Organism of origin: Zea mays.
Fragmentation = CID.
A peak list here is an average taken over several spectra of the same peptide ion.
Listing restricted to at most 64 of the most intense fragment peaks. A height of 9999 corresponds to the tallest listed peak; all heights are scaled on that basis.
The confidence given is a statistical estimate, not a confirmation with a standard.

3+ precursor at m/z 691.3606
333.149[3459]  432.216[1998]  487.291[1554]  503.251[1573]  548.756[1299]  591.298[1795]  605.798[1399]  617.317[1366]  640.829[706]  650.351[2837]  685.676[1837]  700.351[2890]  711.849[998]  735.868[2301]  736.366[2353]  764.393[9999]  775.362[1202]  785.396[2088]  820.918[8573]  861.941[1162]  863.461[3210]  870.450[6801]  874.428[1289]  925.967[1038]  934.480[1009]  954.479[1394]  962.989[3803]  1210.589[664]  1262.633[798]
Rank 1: FGQVAVAHN(+0.98)GNLVNYQALR (more likely than not); alternatively FGQVAVAHNGN(+0.98)LVNYQALR (less likely)
Same sequence; the site is what is uncertain.
Assigned peaks for the first candidate:
- 333.149: b_3
- 432.216: b_4
- 487.291: y_4
- 503.251: b_5
- 548.756: b_11^2+
- 650.351: y_5
- 685.676: p-NH3^3+
- 700.351: y_12^2+
- 711.849: b_14^2+
- 735.868: y_13^2+
- 736.366: y_13^2+ isotope
- 764.393: y_6
- 785.396: y_14^2+
- 820.918: y_15^2+
- 861.941: y_16-NH3^2+
- 863.461: y_7
- 870.450: y_16^2+
- 925.967: y_17-NH3^2+
- 934.480: y_17^2+
- 954.479: y_18-NH3^2+
- 962.989: y_18^2+
- 1262.633: y_11